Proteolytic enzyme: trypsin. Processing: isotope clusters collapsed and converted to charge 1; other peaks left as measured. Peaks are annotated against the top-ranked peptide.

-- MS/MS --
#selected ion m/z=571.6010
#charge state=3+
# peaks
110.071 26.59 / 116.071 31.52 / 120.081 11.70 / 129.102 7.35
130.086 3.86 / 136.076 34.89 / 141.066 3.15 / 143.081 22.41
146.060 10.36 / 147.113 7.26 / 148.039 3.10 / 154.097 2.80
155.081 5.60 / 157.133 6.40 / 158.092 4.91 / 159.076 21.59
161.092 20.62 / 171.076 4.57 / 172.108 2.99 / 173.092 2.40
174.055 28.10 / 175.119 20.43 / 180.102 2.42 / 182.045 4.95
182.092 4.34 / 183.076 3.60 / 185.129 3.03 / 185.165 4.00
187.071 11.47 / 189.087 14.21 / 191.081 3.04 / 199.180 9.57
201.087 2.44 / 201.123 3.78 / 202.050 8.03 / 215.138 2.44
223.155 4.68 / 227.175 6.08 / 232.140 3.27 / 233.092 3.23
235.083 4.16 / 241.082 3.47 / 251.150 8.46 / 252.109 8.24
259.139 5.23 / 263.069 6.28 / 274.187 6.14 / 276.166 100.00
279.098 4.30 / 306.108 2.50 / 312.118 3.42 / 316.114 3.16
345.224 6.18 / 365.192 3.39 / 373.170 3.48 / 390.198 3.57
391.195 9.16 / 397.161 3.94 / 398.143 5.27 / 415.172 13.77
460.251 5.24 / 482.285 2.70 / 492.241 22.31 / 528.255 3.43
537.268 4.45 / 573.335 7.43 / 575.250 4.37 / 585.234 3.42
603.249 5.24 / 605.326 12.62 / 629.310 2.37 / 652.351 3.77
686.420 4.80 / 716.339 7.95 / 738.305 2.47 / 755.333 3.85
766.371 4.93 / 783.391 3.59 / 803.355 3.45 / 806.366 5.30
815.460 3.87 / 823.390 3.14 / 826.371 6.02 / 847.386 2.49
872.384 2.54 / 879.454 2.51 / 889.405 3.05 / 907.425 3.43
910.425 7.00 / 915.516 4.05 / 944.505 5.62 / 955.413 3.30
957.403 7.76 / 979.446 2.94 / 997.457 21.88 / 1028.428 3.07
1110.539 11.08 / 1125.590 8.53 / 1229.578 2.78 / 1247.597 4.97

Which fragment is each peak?
mz,ion
175.119,y1
276.166,y2
391.195,y3
492.241,y4
605.326,y5
823.390,y6
910.425,y7
997.457,y8
1110.539,y9
1247.597,y10
189.087,b2
603.249,b5
716.339,b6
158.092,y1-NH3
259.139,y2-NH3
806.366,y6-NH3
979.446,y8-H2O
1229.578,y10-H2O
171.076,b2-H2O
585.234,b5-H2O
872.384,b8-H2O
161.092,a2
201.123,internal-LS
215.138,internal-LT
223.155,internal-HL-CO
251.150,internal-HL
252.109,internal-NH
306.108,internal-SW[Dioxidation]
365.192,internal-NHL
415.172,internal-YNH
528.255,internal-YNHL
110.071,imm H
136.076,imm Y

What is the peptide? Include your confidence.
STYNHLSSW[Dioxidation]LTDTR, probability 90%